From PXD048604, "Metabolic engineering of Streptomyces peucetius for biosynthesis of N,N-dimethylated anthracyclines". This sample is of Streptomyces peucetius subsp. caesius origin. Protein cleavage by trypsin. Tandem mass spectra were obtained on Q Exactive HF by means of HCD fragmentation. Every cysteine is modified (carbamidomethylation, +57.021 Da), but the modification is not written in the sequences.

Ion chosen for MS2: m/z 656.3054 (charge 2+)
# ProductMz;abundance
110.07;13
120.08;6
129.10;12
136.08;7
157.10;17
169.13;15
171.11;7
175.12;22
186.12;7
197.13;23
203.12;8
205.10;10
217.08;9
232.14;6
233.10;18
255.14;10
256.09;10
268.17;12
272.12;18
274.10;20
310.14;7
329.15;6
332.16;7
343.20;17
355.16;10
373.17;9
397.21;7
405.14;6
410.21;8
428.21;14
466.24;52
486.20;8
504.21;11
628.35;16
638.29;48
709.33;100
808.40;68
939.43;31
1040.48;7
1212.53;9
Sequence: VGDTMVAGDAYGR
Posterior probability: 99%
Modifications: none
Calculated monoisotopic mass: 1310.5925 Da
Mass error: +2.9 ppm
Explained intensity: 74%
Backbone bonds with an ion: 10 of 12
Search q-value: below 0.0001
Protein: Translation initiation factor IF-2 (infB, A0ABY6IDD9)
Protein positions: 727-739
Protein's organism: Streptomyces peucetius
Precursor neutral mass: 1310.596 Da
Order not fixed by the main ion series: G8-D9, A10-Y11
Interpreted peaks: a2 129.10, imm. Y 136.08, b2 157.10, internal VA 171.11, y1 175.12, internal TM-CO 205.10, internal DT 217.08, y2 232.14, internal TM 233.10, internal GDT-H2O 256.09, b3 272.12, internal GDT 274.10, internal TMV 332.16, b4 373.17, internal GDTM 405.14, y4 466.24, b5-H2O 486.20, b5 504.21, y6 638.29, y7 709.33, y8 808.40, y9 939.43, y10 1040.48, y12 1212.53